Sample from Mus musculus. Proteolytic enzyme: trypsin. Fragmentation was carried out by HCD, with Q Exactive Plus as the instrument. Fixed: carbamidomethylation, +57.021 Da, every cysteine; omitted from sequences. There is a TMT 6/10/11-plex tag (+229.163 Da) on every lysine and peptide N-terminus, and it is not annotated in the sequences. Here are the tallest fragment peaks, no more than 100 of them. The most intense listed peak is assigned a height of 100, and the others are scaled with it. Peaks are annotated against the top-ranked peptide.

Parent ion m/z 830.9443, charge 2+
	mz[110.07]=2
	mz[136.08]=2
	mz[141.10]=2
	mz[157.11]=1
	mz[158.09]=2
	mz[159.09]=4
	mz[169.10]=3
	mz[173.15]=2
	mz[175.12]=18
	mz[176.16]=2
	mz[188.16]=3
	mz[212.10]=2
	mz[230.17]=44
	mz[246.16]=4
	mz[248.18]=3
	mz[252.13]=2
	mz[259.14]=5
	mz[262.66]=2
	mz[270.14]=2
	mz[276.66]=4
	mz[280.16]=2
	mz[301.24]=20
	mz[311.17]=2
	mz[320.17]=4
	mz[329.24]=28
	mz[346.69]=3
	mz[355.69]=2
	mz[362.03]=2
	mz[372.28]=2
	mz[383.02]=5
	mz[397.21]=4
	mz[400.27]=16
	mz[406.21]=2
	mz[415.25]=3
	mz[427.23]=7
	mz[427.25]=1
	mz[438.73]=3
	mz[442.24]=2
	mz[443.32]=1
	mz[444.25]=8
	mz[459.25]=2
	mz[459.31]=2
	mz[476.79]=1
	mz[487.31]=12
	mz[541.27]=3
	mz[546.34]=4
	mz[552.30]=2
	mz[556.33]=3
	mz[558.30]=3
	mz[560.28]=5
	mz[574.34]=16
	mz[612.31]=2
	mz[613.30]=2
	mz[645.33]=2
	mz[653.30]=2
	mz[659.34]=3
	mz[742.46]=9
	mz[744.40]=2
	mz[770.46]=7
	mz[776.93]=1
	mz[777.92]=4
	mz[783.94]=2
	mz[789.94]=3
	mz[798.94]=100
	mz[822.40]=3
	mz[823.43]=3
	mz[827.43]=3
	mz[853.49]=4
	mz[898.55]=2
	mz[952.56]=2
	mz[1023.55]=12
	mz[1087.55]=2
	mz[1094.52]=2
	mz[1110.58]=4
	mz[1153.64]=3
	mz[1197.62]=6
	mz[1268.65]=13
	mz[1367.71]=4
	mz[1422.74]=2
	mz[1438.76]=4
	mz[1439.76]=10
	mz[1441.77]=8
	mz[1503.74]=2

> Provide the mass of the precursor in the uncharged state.
1659.874 Da, which is the difference m/z − 1.00728 multiplied by 2.

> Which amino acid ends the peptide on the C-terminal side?
Arginine, i.e. R.

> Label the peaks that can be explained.
y1 175.12; y4 444.25; y5 558.30; y6 645.33; y7 744.40; y10 1087.55; b1 329.24; b2 400.27; b3 487.31; b4 574.34; b6 770.46; y1-H2O 157.11; y1-NH3 158.09; y2-NH3 259.14; y4-NH3 427.23; y5-NH3 541.27; y8-CH4SO 827.43; y10-CH4SO 1023.55; y11-CH4SO 1110.58; y12-CH4SO 1197.62; y13-CH4SO 1268.65; b4-H2O 556.33; b7-CH4SO 853.49; b8-CH4SO 952.56; b10-CH4SO 1153.64; b12-H2O 1367.71; a1 301.24; a2 372.28; a3 459.31; a4 546.34; a6 742.46; precursor-CH4SO^2+ 798.94; int PAT-H2O 252.13; int PAT 270.14; whole tag 230.17

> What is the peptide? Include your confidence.
VASSPVM(+15.99)VSNPATR
Posterior probability: 99%
Lower-ranked matches: none in contention

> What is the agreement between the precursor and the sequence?
Since the calculated m/z is 830.9481, the error works out to -4.6 ppm.

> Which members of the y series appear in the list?
y1, y4, y5, y6, y7 and y10.

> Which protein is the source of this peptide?
Host cell factor 1 (Hcfc1, Q61191), residues 595 to 608.

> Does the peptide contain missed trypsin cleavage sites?
No missed cleavages.